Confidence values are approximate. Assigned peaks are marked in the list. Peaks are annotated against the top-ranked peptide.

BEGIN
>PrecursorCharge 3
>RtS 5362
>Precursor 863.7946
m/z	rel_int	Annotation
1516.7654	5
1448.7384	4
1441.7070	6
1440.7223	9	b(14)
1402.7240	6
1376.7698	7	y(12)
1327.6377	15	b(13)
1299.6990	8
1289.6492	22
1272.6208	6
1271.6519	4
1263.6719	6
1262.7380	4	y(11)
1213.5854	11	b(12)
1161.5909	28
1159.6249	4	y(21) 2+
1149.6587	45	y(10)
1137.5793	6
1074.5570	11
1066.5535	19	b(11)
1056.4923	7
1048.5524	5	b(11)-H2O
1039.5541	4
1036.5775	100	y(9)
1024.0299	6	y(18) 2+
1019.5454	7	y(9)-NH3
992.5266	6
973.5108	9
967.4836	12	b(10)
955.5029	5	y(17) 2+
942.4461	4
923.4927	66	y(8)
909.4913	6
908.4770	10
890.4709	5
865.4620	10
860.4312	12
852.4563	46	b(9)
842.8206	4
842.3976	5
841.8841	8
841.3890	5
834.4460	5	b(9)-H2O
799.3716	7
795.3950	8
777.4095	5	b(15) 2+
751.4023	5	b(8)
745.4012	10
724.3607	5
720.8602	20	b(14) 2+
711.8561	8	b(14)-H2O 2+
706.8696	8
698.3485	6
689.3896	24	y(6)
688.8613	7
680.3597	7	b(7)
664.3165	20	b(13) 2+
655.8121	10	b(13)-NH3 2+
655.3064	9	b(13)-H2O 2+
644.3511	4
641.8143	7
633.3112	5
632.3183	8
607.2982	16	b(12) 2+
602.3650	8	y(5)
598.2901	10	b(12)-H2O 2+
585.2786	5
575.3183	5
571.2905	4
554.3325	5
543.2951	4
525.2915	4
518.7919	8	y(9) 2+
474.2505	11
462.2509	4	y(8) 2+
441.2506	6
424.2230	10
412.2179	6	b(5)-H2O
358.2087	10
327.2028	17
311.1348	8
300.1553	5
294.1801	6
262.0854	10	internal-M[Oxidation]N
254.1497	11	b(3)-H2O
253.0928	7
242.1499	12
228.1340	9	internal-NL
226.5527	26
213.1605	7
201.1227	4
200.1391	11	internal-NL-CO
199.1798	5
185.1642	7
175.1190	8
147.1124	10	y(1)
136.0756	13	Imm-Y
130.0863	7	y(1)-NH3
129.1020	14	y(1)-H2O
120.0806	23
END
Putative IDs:
  GTIGTIHATDVM[Oxidation]NLILAYSGRLEK, low
  GTLGTIHATDVM[Oxidation]NLILAYSGRLEK, low
The sequence fits with Ile and with Leu.
Precursor neutral mass: 2588.362 Da

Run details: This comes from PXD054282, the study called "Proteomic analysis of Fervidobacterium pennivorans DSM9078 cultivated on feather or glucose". The sample analysed here came from Fervidobacterium pennivorans DSM 9078. Recorded for this sample: strain: DSM 9078; genome: CP003260. Peptides were generated by digestion with trypsin. The instrument used was Orbitrap Exploris 480.